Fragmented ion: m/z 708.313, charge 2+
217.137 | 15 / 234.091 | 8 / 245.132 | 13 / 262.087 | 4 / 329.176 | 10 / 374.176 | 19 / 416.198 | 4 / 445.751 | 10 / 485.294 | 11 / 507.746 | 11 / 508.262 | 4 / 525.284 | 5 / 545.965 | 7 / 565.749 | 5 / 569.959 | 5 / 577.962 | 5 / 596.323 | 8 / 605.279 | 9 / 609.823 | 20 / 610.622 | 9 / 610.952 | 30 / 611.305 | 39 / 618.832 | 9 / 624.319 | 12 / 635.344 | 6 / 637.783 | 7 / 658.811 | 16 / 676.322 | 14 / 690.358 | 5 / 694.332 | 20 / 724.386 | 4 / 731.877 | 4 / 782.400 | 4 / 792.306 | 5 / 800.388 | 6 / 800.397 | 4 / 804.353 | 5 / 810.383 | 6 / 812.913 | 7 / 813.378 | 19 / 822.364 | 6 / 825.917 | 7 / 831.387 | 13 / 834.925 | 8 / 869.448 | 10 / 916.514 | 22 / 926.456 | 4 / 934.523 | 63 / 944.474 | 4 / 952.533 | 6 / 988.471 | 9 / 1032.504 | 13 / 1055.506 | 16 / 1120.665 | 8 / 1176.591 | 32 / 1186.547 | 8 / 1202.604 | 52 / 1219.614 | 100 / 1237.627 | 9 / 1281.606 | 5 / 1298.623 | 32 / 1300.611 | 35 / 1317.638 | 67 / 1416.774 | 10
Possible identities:
#1 LMELHGEGS(ph)SSGK(+4) (35%)
#2 LMELHGEGSS(ph)SGK(+4) (25%)
#3 LMELHGEGSSS(ph)GK(+4) (25%)
Protein match: Small ribosomal subunit protein eS1 (RPS3A, P61247) | Precursor neutral mass: 1414.611 Da
Fragment assignments, taking the likeliest candidate:
a2: 217.14
b2: 245.13
b3: 374.18
y9-H3PO4++: 416.20
y6-H3PO4: 508.26
a5: 596.32
b5: 624.32
y8-H3PO4: 694.33
a7: 782.40
y8: 792.31
b7: 810.38
y9-H3PO4: 831.39
y10-H3PO4: 944.47

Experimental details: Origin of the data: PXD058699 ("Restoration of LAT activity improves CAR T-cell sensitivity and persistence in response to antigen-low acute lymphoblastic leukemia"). In terms of species, the sample is from Homo sapiens. Proteins were subjected to digestion with trypsin. Data were collected on Q Exactive HF-X. Note that fragments of known charge are reported as if singly charged.